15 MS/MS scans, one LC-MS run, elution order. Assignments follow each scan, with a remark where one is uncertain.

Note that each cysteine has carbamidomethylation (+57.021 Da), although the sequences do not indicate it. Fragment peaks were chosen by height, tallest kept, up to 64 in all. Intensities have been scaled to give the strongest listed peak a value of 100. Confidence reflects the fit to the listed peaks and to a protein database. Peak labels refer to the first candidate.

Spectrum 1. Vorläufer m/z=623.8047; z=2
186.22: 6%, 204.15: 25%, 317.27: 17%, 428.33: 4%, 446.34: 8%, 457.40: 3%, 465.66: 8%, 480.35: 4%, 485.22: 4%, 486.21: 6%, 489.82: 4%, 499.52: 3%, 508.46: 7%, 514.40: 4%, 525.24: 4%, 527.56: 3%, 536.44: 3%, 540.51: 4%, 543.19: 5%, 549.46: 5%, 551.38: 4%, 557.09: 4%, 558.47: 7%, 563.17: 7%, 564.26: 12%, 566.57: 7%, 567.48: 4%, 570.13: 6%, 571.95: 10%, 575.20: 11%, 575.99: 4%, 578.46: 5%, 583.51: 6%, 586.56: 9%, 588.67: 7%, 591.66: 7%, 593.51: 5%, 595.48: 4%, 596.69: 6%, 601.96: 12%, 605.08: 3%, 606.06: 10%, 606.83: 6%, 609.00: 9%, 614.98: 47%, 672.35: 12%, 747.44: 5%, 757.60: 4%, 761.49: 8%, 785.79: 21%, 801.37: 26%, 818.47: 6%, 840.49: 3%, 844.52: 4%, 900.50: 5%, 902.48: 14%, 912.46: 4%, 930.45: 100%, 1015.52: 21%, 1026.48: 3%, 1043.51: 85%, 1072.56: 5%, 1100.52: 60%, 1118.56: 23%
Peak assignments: -
Leading candidate: unknown

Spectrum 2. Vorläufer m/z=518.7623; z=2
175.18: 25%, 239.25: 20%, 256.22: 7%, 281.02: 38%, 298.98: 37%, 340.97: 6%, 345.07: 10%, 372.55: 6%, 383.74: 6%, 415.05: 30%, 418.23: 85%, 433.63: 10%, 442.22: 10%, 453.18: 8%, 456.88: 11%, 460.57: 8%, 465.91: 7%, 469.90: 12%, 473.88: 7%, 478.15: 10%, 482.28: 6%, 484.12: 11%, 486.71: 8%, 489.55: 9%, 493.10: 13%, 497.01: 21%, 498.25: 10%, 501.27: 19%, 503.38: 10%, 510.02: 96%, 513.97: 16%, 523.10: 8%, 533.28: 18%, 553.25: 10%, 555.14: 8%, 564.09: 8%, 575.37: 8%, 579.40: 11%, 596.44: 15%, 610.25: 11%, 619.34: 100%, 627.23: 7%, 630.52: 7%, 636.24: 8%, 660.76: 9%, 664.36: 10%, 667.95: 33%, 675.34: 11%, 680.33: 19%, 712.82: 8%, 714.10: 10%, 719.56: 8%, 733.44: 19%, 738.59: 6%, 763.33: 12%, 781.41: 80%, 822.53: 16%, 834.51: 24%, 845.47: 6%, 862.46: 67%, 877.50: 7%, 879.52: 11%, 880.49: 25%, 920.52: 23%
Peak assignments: [(175.18, "y1 +R"), (418.23, "y3 +NE"), (533.28, "y4 +D"), (680.33, "y5 +F"), (781.41, "y6 +T"), (256.22, "b2 +VR"), (619.34, "b5 +TFD"), (733.44, "b6 +N"), (862.46, "b7 +E"), (239.25, "b2-NH3"), (845.47, "b7-NH3"), (834.51, "a7"), (510.02, "prec-H2O(2+)")]
Leading candidate: VRTFDNER
Estimated confidence: 95%
Other possibilities: none
Matched intensity: 47%; Bond coverage: 6 of 7; Order not shown by the fragments: V1-R2

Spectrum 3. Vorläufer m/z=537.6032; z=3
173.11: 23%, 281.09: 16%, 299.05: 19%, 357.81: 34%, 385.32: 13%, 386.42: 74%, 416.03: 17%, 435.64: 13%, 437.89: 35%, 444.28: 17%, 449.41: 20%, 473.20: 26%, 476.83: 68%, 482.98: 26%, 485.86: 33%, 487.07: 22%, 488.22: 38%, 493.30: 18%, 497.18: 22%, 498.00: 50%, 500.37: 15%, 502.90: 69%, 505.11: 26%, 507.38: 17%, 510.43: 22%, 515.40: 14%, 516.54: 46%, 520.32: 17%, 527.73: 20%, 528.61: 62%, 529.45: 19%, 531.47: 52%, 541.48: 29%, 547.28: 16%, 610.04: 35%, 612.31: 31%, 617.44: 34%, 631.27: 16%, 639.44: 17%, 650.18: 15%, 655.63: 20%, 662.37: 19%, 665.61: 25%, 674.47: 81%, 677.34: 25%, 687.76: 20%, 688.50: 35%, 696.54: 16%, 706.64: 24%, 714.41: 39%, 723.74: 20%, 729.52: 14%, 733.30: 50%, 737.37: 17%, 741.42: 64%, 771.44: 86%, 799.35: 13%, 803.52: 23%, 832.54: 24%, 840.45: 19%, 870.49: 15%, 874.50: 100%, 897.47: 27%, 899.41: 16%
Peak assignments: [(488.22, "y4"), (617.44, "y5 +E"), (714.41, "y6 +P"), (357.81, "y6(2+)"), (771.44, "y7 +G"), (386.42, "y7(2+)"), (870.49, "y8 +V"), (500.37, "y9(2+) +E"), (631.27, "y11(2+) +M(ox)D"), (737.37, "y13(2+) +VI"), (612.31, "b5"), (741.42, "b6 +E"), (840.45, "b7 +V"), (897.47, "b8 +G"), (449.41, "b8(2+)"), (498.00, "b9(2+) +P")]
Leading candidate: HVIM(ox)DEVGPEGQKR
Estimated confidence: 99%
Other possibilities: none
Matched intensity: 30%; Bond coverage: 8 of 13; Order not shown by the fragments: V2-I3, M4-D5, G11-R14

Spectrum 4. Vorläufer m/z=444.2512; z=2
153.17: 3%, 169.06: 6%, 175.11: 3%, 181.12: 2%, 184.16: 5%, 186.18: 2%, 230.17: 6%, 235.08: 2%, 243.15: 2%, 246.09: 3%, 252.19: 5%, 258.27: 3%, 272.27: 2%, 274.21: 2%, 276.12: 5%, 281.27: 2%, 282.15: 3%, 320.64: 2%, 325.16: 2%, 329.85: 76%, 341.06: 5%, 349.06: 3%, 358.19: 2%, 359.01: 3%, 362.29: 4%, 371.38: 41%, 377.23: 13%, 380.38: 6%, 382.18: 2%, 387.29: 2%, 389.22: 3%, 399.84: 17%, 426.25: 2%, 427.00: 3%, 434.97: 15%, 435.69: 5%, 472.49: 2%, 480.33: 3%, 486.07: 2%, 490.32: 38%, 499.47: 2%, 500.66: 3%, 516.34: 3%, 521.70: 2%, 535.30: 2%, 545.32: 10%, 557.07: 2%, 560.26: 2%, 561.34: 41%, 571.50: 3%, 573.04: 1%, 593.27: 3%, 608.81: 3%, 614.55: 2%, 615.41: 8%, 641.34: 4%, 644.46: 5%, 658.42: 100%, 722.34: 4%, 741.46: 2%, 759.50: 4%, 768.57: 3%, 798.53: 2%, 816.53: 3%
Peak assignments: [(175.11, "y1 +R"), (276.12, "y2 +T"), (377.23, "y3 +T"), (490.32, "y4 +L"), (561.34, "y5 +A"), (658.42, "y6 +P"), (329.85, "y6(2+)"), (759.50, "y7 +T"), (816.53, "y8 +G"), (230.17, "b3 +AGT"), (258.27, "y2-H2O"), (641.34, "y6-NH3"), (741.46, "y7-H2O"), (371.38, "y7-H2O(2+)"), (798.53, "y8-H2O"), (399.84, "y8-H2O(2+)"), (434.97, "prec-H2O(2+)")]
Leading candidate: AGTPALTTR
Estimated confidence: 98%
Other possibilities: none
Matched intensity: 72%; Bond coverage: 8 of 8; Order not shown by the fragments: none

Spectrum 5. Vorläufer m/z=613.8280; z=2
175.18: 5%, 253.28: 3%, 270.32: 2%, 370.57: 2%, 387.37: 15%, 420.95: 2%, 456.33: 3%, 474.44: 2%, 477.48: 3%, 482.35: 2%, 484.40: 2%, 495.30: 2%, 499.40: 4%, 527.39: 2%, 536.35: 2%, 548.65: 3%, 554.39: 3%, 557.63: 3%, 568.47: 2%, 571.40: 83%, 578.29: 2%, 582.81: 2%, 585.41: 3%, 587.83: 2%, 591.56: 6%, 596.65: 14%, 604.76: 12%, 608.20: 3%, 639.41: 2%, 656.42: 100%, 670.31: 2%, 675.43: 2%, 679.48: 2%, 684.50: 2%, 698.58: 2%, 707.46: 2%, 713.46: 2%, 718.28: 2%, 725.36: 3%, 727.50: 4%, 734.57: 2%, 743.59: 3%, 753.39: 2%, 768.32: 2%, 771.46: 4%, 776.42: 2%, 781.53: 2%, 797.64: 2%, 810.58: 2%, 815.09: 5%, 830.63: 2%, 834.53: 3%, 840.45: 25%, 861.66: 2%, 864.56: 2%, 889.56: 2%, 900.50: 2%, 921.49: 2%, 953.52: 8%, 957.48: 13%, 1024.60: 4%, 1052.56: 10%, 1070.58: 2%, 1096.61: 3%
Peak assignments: [(175.18, "y1 +R"), (656.42, "y5"), (743.59, "y6 +S"), (840.45, "y7 +P"), (387.37, "b3 +RET"), (571.40, "b5 +PS"), (1052.56, "b9"), (639.41, "y5-NH3"), (725.36, "y6-H2O"), (554.39, "b5-NH3"), (456.33, "a4"), (1024.60, "a9"), (604.76, "prec-H2O(2+)")]
Leading candidate: RETPSPRPMR
Estimated confidence: 30%
Other possibilities: none

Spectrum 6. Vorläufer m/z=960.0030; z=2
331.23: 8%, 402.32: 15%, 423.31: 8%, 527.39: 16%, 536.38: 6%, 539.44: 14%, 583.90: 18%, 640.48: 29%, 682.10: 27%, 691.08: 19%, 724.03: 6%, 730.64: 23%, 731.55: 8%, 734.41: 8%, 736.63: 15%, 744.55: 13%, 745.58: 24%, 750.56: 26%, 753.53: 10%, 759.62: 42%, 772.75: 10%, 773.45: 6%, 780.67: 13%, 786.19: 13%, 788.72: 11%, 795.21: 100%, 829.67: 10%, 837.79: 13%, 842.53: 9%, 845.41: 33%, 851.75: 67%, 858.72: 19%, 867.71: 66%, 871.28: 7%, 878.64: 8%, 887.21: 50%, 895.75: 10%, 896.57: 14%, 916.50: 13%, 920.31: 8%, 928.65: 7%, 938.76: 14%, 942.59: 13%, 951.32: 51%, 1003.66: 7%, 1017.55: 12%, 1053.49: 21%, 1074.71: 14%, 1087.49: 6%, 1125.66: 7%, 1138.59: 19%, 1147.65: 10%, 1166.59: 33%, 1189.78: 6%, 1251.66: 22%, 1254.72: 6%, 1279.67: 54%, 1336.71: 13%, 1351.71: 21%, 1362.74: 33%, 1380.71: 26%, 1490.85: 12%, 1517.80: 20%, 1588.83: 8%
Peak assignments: [(331.23, "y3 +LAK"), (402.32, "y4 +A"), (539.44, "y5 +H"), (640.48, "y6 +T"), (753.53, "y7 +I"), (1003.66, "y9 +HL"), (1074.71, "y10 +A"), (1189.78, "y11 +D"), (788.72, "y14(2+) +DRD"), (845.41, "b7"), (916.50, "b8 +A"), (1053.49, "b9 +H"), (527.39, "b9(2+)"), (1166.59, "b10 +L"), (583.90, "b10(2+)"), (1279.67, "b11 +I"), (1380.71, "b12 +T"), (691.08, "b12(2+)"), (1517.80, "b13 +H"), (759.62, "b13(2+)"), (1588.83, "b14 +A"), (795.21, "b14(2+)"), (851.75, "b15(2+) +L"), (887.21, "b16(2+) +A"), (1362.74, "b12-H2O"), (1138.59, "a10"), (1251.66, "a11"), (951.32, "prec-H2O(2+)")]
Leading candidate: TIEDRDDAHLITHALAK
Estimated confidence: 99%
Other possibilities: none
Matched intensity: 61%; Bond coverage: 12 of 16; Order not shown by the fragments: T1-E3, D4-D6

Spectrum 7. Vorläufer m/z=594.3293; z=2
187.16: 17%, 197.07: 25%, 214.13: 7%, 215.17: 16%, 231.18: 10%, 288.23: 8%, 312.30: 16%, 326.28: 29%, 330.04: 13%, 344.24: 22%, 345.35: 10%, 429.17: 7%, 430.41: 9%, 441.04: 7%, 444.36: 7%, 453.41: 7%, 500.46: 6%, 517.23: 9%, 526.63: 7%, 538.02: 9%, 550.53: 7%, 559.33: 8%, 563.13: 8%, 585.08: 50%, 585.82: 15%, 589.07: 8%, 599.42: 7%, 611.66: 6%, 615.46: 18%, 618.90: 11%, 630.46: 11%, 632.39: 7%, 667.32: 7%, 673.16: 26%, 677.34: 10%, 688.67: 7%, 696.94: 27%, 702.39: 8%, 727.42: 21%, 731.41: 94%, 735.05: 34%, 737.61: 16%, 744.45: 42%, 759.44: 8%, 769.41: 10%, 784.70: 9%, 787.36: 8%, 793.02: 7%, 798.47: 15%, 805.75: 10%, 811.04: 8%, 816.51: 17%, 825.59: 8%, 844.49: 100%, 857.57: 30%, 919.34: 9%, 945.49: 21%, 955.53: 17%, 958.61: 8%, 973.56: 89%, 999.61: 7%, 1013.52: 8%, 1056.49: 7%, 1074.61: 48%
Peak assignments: [(444.36, "y4"), (559.33, "y5 +D"), (731.41, "y7 +GD"), (844.49, "y8 +L"), (973.56, "y9 +E"), (1074.61, "y10 +T"), (538.02, "y10(2+)"), (215.17, "b2 +LT"), (344.24, "b3 +E"), (744.45, "b7"), (955.53, "y9-H2O"), (197.07, "b2-H2O"), (326.28, "b3-H2O"), (187.16, "a2"), (585.08, "prec-H2O(2+)")]
Leading candidate: LTELGDDVVVK
Estimated confidence: 95%
Other possibilities: none
Matched intensity: 51%; Bond coverage: 6 of 10; Order not shown by the fragments: G5-D6, V8-K11

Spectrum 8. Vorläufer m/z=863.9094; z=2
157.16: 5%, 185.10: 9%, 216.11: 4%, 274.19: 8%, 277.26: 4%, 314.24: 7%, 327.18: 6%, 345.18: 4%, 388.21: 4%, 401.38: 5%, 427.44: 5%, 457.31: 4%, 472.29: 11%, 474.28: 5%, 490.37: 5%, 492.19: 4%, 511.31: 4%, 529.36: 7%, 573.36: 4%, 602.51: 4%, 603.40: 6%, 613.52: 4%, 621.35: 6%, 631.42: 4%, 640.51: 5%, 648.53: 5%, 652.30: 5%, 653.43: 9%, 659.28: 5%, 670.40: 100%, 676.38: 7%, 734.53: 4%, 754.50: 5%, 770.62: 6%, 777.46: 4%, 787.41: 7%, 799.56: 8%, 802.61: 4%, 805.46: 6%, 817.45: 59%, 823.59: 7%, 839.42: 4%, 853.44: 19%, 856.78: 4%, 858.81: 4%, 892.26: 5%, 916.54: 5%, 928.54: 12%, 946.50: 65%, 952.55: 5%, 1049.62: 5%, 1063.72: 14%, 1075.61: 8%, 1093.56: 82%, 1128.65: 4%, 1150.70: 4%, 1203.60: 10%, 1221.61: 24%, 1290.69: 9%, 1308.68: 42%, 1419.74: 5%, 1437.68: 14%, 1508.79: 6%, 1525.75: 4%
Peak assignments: -
Leading candidate: no peptide assigned

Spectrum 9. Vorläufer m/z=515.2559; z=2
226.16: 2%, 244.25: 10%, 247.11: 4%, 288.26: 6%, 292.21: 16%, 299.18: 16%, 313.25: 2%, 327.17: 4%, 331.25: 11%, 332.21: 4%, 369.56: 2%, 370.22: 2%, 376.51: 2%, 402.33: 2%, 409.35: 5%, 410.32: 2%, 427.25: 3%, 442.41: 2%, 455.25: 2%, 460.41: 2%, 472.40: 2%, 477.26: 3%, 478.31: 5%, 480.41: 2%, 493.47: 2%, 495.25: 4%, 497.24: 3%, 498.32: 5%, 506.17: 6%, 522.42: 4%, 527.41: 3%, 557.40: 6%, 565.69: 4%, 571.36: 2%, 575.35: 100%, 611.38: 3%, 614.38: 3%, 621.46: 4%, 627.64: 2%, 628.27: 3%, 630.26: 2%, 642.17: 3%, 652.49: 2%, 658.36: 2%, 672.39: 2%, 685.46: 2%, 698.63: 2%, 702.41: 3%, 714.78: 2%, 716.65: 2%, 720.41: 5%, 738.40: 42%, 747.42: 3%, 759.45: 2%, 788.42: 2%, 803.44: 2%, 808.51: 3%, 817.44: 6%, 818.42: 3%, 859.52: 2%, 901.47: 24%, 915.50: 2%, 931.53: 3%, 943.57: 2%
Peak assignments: [(244.25, "y2 +PK"), (331.25, "y3 +S"), (478.31, "y4 +F"), (575.35, "y5 +P"), (738.40, "y6 +Y"), (901.47, "y7 +Y"), (292.21, "b3 +GAY"), (455.25, "b4 +Y"), (226.16, "y2-H2O"), (313.25, "y3-H2O"), (557.40, "y5-H2O"), (720.41, "y6-H2O"), (427.25, "a4")]
Leading candidate: GAYYPFSPK
Estimated confidence: 98%
Other possibilities: none
Matched intensity: 58%; Bond coverage: 6 of 8; Order not shown by the fragments: G1-A2, P8-K9

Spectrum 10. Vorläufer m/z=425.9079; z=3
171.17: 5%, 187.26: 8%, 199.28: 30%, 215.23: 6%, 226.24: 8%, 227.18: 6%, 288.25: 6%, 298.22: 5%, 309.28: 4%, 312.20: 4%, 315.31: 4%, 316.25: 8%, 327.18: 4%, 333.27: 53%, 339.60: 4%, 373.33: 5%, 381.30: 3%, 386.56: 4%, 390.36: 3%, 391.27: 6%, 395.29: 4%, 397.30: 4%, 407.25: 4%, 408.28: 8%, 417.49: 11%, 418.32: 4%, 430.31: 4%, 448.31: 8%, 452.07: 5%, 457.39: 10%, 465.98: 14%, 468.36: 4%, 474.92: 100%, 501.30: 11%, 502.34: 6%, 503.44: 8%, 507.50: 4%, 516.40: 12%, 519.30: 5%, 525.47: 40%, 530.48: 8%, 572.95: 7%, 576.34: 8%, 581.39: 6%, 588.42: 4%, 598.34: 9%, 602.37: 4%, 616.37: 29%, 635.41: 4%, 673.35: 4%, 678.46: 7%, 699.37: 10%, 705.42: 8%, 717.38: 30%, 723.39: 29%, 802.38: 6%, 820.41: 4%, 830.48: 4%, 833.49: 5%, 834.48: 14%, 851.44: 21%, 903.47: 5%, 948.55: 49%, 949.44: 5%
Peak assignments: [(333.27, "y2 +WK"), (448.31, "y3 +D"), (576.34, "y4 +K"), (723.39, "y5 +F"), (851.44, "y6 +Q"), (948.55, "y7 +P"), (474.92, "y7(2+)"), (525.47, "y8(2+) +T"), (316.25, "y2-NH3"), (430.31, "y3-H2O"), (705.42, "y5-H2O"), (833.49, "y6-H2O"), (834.48, "y6-NH3"), (417.49, "y6-H2O(2+)"), (465.98, "y7-H2O(2+)"), (516.40, "y8-H2O(2+)"), (199.28, "a2"), (949.44, "y7 iso1")]
Leading candidate: IITPQFKDWK
Estimated confidence: 99%
Other possibilities: none
Matched intensity: 58%; Bond coverage: 7 of 9; Order not shown by the fragments: W9-K10

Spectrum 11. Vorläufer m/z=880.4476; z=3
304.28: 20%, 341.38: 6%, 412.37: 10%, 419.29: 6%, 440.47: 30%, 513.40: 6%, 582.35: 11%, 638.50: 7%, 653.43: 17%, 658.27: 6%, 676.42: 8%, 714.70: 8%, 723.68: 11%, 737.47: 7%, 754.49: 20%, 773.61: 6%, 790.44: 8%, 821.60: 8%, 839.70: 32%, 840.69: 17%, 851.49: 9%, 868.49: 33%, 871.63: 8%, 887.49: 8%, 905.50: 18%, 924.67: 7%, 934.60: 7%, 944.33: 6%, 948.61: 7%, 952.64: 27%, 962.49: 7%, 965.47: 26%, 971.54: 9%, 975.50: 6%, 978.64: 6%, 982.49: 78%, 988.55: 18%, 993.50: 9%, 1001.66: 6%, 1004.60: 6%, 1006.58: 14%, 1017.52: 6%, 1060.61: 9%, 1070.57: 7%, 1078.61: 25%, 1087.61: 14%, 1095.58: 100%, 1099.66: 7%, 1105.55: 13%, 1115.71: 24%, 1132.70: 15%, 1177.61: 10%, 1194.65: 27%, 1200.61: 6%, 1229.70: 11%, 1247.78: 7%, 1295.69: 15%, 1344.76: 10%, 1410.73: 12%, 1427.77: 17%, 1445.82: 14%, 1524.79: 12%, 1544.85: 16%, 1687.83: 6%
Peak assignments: -
Leading candidate: unknown

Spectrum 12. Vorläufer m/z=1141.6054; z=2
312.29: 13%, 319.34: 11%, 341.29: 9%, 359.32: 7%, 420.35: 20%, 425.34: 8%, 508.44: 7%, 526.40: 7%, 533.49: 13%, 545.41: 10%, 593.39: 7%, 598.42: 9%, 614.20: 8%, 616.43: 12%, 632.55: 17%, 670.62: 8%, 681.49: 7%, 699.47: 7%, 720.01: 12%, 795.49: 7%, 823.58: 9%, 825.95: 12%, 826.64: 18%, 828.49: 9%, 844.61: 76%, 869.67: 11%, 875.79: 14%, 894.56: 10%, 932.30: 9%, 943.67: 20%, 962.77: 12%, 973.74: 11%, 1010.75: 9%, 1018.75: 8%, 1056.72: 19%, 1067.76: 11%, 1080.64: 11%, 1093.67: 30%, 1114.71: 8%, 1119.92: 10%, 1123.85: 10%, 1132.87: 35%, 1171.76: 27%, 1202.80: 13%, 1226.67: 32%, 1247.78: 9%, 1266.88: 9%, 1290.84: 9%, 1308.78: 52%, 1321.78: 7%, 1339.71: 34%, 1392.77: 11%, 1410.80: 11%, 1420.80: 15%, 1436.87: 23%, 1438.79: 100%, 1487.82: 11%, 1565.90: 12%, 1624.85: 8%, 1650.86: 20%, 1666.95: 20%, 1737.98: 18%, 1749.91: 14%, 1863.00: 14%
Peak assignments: [(319.34, "y3 +TAK"), (420.35, "y4 +T"), (533.49, "y5 +L"), (632.55, "y6 +V"), (844.61, "y8 +PD"), (943.67, "y9 +V"), (1056.72, "y10 +I"), (1171.76, "y11 +D"), (1308.78, "y12 +H"), (1436.87, "y13 +K"), (1565.90, "y14 +E"), (1666.95, "y15 +T"), (1737.98, "y16 +A"), (869.67, "y16(2+)"), (962.77, "y17(2+) +W"), (359.32, "b4"), (545.41, "b5 +W"), (616.43, "b6 +A"), (1226.67, "b11"), (1339.71, "b12 +I"), (670.62, "b12(2+)"), (1438.79, "b13 +V"), (720.01, "b13(2+)"), (1650.86, "b15 +PD"), (825.95, "b15(2+)"), (1749.91, "b16 +V"), (1863.00, "b17 +L"), (932.30, "b17(2+)"), (1290.84, "y12-H2O"), (341.29, "b4-H2O"), (598.42, "b6-H2O"), (699.47, "b7-H2O"), (828.49, "b8-H2O"), (1093.67, "b10-H2O"), (1321.78, "b12-H2O"), (1420.80, "b13-H2O"), (1410.80, "a13"), (1132.87, "prec-H2O(2+)")]
Leading candidate: TGSLWATEKHDIVPDVLTTAK
Estimated confidence: 99%
Other possibilities: none
Matched intensity: 75%; Bond coverage: 14 of 20; Order not shown by the fragments: T1-L4, P14-D15, T19-K21

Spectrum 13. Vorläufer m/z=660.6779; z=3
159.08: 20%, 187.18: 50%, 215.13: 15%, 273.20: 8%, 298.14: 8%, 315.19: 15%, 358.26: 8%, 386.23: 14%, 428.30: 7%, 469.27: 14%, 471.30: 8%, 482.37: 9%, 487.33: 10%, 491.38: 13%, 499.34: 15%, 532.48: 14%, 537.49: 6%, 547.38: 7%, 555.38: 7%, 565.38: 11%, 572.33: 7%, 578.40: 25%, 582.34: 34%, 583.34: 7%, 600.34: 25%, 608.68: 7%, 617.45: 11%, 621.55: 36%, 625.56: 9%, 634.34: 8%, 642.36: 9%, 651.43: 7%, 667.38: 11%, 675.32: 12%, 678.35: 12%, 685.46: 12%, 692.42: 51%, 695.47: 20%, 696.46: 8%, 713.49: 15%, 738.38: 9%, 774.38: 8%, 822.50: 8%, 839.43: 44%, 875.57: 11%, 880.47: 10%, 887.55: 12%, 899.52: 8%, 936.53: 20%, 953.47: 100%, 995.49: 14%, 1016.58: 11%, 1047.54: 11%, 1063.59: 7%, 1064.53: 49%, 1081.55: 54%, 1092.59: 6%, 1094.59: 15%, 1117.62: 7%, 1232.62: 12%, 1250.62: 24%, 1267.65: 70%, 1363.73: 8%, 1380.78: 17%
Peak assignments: -
Leading candidate: none found

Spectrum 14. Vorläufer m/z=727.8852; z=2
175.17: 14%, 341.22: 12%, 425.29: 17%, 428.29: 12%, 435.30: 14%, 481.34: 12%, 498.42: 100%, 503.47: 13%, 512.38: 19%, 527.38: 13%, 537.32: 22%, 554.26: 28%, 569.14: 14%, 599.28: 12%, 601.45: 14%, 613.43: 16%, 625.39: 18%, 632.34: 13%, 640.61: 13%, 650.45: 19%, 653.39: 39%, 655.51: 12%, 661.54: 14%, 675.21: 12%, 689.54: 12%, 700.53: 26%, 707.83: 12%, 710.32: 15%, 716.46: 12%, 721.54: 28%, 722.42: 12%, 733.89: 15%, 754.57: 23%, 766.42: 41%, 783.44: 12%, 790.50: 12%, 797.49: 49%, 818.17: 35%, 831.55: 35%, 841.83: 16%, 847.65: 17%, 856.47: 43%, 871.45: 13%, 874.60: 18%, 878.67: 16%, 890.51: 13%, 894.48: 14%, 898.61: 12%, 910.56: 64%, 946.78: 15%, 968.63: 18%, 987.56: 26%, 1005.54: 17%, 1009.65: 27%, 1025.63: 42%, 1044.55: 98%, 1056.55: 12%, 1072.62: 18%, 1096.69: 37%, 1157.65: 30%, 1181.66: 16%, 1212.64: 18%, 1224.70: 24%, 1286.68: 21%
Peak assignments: [(175.17, "y1 +R"), (537.32, "y4 +SQF"), (650.45, "y5 +L"), (797.49, "y6 +F"), (910.56, "y7 +I"), (1009.65, "y8 +V"), (1096.69, "y9 +S"), (1224.70, "y11 +GA"), (1005.54, "b10"), (341.22, "b4-H2O"), (428.29, "b5-H2O"), (527.38, "b6-H2O"), (987.56, "b10-H2O"), (890.51, "a9")]
Leading candidate: ETGASVIFLSQFR
Estimated confidence: 99%
Other possibilities: none
Matched intensity: 24%; Bond coverage: 9 of 12; Order not shown by the fragments: E1-T2, G3-A4, Q11-F12

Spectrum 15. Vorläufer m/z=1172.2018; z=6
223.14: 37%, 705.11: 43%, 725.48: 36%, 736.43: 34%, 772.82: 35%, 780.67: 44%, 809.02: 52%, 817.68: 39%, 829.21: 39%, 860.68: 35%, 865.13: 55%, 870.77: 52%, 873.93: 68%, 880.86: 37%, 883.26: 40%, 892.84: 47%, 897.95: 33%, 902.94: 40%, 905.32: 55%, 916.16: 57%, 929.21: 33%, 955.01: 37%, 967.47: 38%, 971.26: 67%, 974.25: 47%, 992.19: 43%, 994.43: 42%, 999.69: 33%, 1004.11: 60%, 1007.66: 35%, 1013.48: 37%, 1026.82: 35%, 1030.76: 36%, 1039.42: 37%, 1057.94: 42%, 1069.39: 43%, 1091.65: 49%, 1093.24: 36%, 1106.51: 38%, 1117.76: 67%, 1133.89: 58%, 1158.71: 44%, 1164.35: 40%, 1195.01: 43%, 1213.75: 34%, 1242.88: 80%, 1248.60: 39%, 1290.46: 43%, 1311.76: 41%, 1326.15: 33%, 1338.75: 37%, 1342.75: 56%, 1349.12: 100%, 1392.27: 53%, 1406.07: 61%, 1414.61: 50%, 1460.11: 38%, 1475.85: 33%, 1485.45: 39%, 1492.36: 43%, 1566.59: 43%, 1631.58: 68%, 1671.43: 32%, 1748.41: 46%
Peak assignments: -
Leading candidate: none found

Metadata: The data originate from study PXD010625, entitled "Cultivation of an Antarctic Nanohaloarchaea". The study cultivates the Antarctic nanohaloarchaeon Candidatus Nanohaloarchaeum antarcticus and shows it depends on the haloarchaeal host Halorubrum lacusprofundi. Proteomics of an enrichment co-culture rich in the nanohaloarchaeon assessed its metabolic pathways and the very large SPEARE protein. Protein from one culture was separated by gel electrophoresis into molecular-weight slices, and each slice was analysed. Sample conditions: run type: fraction series; organism: Candidatus Nanohaloarchaeum antarcticus with Halorubrum lacusprofundi (enrichment co-culture); material: cells (whole cell protein extract); extract: SDS-PAGE gel slice, in-gel trypsin digest; fraction: gel slice below 52 kDa. Digest: trypsin. Run on Orbitrap Fusion Lumos. Expect fragment mass errors of up to 0.5 m/z.